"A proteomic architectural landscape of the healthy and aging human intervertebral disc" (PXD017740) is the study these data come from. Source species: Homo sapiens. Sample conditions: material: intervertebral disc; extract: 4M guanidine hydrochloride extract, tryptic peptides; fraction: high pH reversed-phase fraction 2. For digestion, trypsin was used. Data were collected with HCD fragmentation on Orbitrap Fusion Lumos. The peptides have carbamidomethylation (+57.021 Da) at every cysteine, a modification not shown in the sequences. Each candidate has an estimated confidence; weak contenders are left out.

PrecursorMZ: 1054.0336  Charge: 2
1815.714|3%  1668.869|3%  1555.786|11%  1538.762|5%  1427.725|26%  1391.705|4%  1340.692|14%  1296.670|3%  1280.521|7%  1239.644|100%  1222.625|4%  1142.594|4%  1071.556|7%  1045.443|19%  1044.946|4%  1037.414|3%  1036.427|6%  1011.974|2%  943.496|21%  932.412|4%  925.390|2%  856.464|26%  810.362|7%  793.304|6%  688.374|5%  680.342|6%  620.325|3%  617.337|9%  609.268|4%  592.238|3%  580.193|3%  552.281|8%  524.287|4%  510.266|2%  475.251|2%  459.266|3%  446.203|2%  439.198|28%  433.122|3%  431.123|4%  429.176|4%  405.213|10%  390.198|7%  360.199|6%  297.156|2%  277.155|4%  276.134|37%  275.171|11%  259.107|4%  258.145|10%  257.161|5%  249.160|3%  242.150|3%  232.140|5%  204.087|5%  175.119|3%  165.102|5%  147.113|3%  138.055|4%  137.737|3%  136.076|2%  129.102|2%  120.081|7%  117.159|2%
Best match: FQYLQSTPAQSPAAGTVQGR
Probability: 0.99
Theoretical neutral mass: 2106.0494 Da | Explained intensity: 73% | Cleavages seen: 16 of 19 | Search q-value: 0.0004 | Taxon: Homo sapiens | Order taken from the database: F1-Q2, P12-A13, G15-T16
Marked peaks: 175.12 -> y1, 232.14 -> y2, 360.20 -> y3, 459.27 -> y4, 617.34 -> y6, 688.37 -> y7, 856.46 -> y9, 943.50 -> y10, 1071.56 -> y11, 1142.59 -> y12, 1239.64 -> y13, 620.33 -> y13^2, 1340.69 -> y14, 1427.73 -> y15, 1555.79 -> y16, 1668.87 -> y17, 276.13 -> b2, 439.20 -> b3, 552.28 -> b4, 680.34 -> b5, 1222.63 -> y13-NH3, 1538.76 -> y16-NH3, 259.11 -> b2-NH3, 524.29 -> a4, 242.15 -> internal-LQ, 249.16 -> internal-YL-CO, 258.15 -> internal-GTV, 277.16 -> internal-YL, 297.16 -> internal-PAQ, 405.21 -> internal-QYL, 120.08 -> Imm-F, 136.08 -> Imm-Y